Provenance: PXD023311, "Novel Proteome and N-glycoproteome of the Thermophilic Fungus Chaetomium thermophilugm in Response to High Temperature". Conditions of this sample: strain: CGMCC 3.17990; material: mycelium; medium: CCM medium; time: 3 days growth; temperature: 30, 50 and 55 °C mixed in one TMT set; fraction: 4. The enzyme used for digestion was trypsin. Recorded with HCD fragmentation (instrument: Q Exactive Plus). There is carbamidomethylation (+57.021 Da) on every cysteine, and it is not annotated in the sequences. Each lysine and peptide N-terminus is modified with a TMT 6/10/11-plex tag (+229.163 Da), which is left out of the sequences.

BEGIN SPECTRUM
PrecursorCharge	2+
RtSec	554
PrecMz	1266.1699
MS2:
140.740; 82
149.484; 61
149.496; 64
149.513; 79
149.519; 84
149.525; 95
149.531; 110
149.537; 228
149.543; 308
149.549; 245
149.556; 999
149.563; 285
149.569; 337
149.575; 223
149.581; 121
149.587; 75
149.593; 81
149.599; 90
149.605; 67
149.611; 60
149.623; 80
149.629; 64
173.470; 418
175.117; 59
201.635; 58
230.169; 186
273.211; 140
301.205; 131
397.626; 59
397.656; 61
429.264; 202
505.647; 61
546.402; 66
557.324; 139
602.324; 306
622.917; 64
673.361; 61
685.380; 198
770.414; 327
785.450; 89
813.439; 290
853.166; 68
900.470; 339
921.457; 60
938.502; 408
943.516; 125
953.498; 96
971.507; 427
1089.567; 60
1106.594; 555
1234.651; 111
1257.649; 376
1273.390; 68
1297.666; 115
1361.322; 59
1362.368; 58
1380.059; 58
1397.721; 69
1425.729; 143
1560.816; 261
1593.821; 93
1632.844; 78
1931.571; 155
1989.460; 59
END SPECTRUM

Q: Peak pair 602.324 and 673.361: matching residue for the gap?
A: The two peaks differ by 71.037; this matches alanine (A), residue mass 71.037.

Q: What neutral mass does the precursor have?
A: (m/z − 1.00728) × 2 = 2530.325 Da.

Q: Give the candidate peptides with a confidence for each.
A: AQQQQSAPTQQPAPAPAPATTGR (90%)

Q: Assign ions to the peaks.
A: 175.117 y1+, 230.169 intact tag, 273.211 a1+, 301.205 b1+, 429.264 b2+, 557.324 b3+, 602.324 y6+, 673.361 y7+, 685.380 b4+, 770.414 y8+, 785.450 a5+, 813.439 b5+, 900.470 b6+, 938.502 y10+, 943.516 a7+, 953.498 b7-H2O+, 971.507 b7+, 1089.567 y12-NH3+, 1106.594 y12+, 1234.651 y13+, 1257.649 precursor-NH3++, 1297.666 b10+, 1397.721 a11+, 1425.729 b11+, 1560.816 y16+, 1593.821 b13+

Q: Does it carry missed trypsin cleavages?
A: No, none.

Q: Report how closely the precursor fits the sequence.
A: Referenced to the computed m/z of 1266.1618, the error is +6.4 ppm.

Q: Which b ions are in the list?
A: b1, b2, b3, b4, b5, b6, b7, b10, b11 and b13.

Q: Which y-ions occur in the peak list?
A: y1, y6, y7, y8, y10, y12, y13 and y16.